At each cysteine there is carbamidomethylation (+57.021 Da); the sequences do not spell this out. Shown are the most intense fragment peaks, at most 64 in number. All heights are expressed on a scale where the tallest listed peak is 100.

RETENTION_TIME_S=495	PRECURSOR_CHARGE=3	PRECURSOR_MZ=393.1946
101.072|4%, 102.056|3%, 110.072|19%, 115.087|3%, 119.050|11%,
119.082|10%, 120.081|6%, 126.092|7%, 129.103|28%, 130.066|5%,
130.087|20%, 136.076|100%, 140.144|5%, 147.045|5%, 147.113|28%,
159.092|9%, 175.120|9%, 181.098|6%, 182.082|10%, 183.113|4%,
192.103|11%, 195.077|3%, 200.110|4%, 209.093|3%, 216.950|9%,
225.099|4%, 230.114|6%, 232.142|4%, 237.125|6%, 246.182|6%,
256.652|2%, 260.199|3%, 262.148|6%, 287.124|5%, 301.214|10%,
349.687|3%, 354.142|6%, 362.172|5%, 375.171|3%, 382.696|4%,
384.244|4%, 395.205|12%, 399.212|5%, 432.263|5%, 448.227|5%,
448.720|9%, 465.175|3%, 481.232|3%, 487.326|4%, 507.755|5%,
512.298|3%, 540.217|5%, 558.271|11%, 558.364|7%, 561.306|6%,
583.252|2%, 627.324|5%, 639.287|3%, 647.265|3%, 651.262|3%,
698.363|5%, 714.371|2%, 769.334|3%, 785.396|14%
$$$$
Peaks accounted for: immonium Y = 136.076 | y1-H2O = 129.103 | y1 = 147.113 | y1-NH3 = 130.087 | immonium H = 110.072 | y6 = 785.396 | y7-NH3++ = 448.720 | immonium W = 159.092 | a2 = 237.125 | TQ internal = 230.114 | y2 = 246.182 | y4 = 561.306 | SHE internal = 354.142 | y7-H2O++ = 448.227 | y8++ = 507.755 | y3 = 432.263 | SHEW internal = 540.217 | y5 = 698.363 | immonium Q = 101.072 | SH internal = 225.099 | b3-H2O = 375.171 | y5++ = 349.687 | immonium E = 102.056
Sequence: YTQSHEWVK
ID confidence: 99%
Alternative assignments: none close
Mods: none
Mass error: +4.7 ppm
Cleavages seen: 7 of 8
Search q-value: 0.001

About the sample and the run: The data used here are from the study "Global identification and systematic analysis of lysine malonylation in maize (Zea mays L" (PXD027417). The specimen is from Zea mays. Sample details: strain: Qingnong-11; material: young leaves; time: four-leaf stage; setting: greenhouse, 25 °C; extract: anti-malonyllysine antibody enrichment of tryptic peptides. Proteolysis: trypsin. MS/MS on Q Exactive Plus, fragmentation by HCD.